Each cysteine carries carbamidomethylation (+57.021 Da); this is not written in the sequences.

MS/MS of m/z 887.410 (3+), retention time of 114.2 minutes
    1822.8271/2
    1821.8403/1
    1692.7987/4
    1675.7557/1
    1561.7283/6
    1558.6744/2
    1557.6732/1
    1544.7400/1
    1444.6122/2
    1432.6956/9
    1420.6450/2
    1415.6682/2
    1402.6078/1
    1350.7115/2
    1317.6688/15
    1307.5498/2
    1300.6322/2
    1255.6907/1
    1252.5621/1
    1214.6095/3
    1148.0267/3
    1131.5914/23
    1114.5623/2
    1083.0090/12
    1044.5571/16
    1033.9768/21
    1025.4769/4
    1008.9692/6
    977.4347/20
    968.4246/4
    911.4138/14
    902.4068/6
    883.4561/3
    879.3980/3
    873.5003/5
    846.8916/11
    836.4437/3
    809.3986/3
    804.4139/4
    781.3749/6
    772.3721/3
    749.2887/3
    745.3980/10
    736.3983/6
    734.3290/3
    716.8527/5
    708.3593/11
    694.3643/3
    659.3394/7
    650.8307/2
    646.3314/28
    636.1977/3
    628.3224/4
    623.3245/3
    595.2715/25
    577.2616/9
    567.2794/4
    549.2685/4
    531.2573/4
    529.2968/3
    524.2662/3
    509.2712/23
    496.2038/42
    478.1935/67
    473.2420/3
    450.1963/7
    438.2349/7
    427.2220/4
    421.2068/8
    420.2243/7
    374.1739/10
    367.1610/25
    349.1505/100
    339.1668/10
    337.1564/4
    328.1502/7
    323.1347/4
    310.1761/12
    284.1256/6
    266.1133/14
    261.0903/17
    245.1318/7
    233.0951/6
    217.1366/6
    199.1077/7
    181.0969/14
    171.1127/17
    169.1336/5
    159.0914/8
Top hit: [-17.0265]-QGPTEVLMEMEDWSGNKVHAQYK 0.99
PTMs: cyclisation to pyroglutamate on the N-terminus
Share of listed intensity explained: 80%
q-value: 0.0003
Precursor neutral mass: 2659.208 Da
Residues whose order the peaks leave open: Q1-P3, G15-N16, Y22-K23
Ions assigned: imm. W (159.0914); internal PT-CO (171.1127); internal PT-H2O (181.0969); internal PT (199.1077); internal LM-CO (217.1366); internal ME-CO (233.0951); internal LM (245.1318); internal ME (261.0903); b3+ (266.1133); y2+ (310.1761); internal PTE (328.1502); a4+ (339.1668); b4-H2O+ (349.1505); b4+ (367.1610); internal LME (374.1739); y3-H2O+ (420.2243); y3-NH3+ (421.2068); internal PTEV (427.2220); y3+ (438.2349); internal EVLM (473.2420); b5-H2O+ (478.1935); b5+ (496.2038); y4+ (509.2712); a6+ (567.2794); b6-H2O+ (577.2616); b6+ (595.2715); y5+ (646.3314); y11-NH3++ (650.8307); y11++ (659.3394); b7+ (708.3593); y12++ (716.8527); y6+ (745.3980); y13-H2O++ (772.3721); y13++ (781.3749); y14++ (846.8916); y7+ (873.5003); y15-H2O++ (902.4068); y15++ (911.4138); y9+ (1044.5571); y18++ (1083.0090); y10-NH3+ (1114.5623); y10+ (1131.5914); y11-NH3+ (1300.6322); y11+ (1317.6688); y12-NH3+ (1415.6682); y12+ (1432.6956); y13+ (1561.7283); y14-NH3+ (1675.7557)

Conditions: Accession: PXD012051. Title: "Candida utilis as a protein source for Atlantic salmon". The sample analysed here came from Salmo salar. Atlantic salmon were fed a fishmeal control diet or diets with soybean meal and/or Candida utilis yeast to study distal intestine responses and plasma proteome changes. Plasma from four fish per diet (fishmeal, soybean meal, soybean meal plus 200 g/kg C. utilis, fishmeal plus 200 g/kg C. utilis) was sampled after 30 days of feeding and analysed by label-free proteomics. The peptides result from digestion with trypsin. Instrument used: Q Exactive.